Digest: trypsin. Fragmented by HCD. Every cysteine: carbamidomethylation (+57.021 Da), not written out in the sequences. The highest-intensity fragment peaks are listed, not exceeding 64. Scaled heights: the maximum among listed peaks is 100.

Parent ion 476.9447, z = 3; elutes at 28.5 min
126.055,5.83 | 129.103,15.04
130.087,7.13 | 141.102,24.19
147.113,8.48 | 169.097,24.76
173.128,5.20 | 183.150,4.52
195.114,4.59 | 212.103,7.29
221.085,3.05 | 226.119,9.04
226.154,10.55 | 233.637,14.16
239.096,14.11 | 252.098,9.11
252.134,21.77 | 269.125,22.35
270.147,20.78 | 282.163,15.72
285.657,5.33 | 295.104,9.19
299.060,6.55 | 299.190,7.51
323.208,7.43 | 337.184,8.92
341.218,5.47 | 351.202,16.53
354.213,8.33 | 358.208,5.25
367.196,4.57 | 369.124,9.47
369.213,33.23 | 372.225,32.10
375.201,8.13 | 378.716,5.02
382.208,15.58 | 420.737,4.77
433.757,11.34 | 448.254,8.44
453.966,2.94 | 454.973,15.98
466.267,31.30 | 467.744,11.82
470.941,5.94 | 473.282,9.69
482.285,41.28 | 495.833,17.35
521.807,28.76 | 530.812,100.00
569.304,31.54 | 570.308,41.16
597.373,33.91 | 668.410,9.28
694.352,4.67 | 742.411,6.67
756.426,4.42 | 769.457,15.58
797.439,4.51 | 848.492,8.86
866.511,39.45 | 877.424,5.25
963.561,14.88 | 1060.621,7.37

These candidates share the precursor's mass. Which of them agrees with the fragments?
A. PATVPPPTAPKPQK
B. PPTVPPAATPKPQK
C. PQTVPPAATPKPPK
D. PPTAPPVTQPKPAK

Option A, PATVPPPTAPKPQK. Ion matches (b and y): 16 for A, 6 for B, 3 for C and 5 for D.

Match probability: 99%
What each peak is:
y1	147.11
y3	372.23
y5	597.37
y5^2+	299.19
y6	668.41
y7	769.46
y8	866.51
y8^2+	433.76
y9	963.56
y9^2+	482.29
y10	1060.62
y10^2+	530.81
b2	169.10
b3	270.15
b4	369.21
b5	466.27
y1-H2O	129.10
y1-NH3	130.09
y3-H2O	354.21
y8-H2O	848.49
y9-H2O^2+	473.28
y10-H2O^2+	521.81
b3-H2O	252.13
b4-H2O	351.20
b5-H2O	448.25
a2	141.10
a4	341.22
p-H2O^3+	470.94
internal-PP	195.11
internal-PQ	226.12
internal-PK	226.15
internal-PKP	323.21
internal-PPTA	367.20